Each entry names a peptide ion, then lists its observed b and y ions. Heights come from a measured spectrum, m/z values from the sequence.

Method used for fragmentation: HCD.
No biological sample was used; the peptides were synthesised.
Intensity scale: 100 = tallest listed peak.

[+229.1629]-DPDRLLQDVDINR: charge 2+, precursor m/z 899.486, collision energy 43
> 175.1190 62.0 y1
> 289.1619 13.0 y2
> 345.1971 59.0 b1
> 402.2459 100.0 y3
> 517.2729 7.0 y4
> 557.2769 18.0 b3
> 591.8195 15.0 b8^2+
> 616.3413 32.0 y5
> 621.3517 15.0 y10^2+
> 698.8671 17.0 b10^2+
> 713.3780 3.0 b4
> 727.3915 29.0 y12^2+
> 731.3682 9.0 y6
> 859.4268 7.0 y7
> 972.5109 7.0 y8
> 1067.6046 3.0 b7
> 1085.5950 6.0 y9
> 1182.6316 5.0 b8

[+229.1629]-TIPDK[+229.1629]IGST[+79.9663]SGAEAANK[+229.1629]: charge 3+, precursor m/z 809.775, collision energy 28
> 331.2179 56.0 b1
> 376.2757 61.0 y1
> 444.3019 100.0 b2
> 490.3187 38.0 y2
> 507.3234 28.0 b5^2+
> 561.3558 37.0 y3
> 563.8654 66.0 b6^2+
> 592.3762 42.0 b7^2+
> 632.3929 50.0 y4
> 635.8922 46.0 b8^2+
> 656.3817 83.0 b4
> 761.4355 99.0 y5
> 769.9152 26.0 b10^2+
> 798.4260 27.0 b11^2+
> 832.4726 16.0 y6
> 833.9445 16.0 b12^2+
> 886.4714 54.0 y13^2+
> 889.4941 36.0 y7
> 898.4658 29.0 b13^2+
> 933.9844 22.0 b14^2+
> 976.5261 90.0 y8
> 992.5113 59.0 y15^2+
> 1049.0533 15.0 y16^2+

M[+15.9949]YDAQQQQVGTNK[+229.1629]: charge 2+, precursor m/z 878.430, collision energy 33
> 311.1060 23.0 b2
> 376.2757 14.0 y1
> 426.1329 31.0 b3
> 490.3187 26.0 y2
> 497.1701 12.0 b4
> 591.3663 14.0 y3
> 625.2286 7.0 b5
> 648.3878 100.0 y4
> 747.4562 53.0 y5
> 875.5148 35.0 y6
> 1003.5734 27.0 y7
> 1131.6320 26.0 y8

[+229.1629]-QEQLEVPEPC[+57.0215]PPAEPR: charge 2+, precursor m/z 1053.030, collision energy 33
> 175.1190 5.0 y1
> 272.1717 75.0 y2
> 358.2288 32.0 b1
> 401.2143 3.0 y3
> 487.2714 38.0 b2
> 569.3042 5.0 y5
> 615.3300 39.0 b3
> 666.3569 30.0 y6
> 728.4140 31.0 b4
> 826.3876 3.0 y7
> 857.4566 100.0 b5
> 923.4404 64.0 y8
> 956.5250 91.0 b6
> 1149.5358 79.0 y10
> 1182.6204 21.0 b8
> 1248.6041 23.0 y11
> 1377.6467 9.0 y12
> 1439.7039 6.0 b10
> 1490.7308 7.0 y13
> 1618.7894 3.0 y14
> 1747.8319 3.0 y15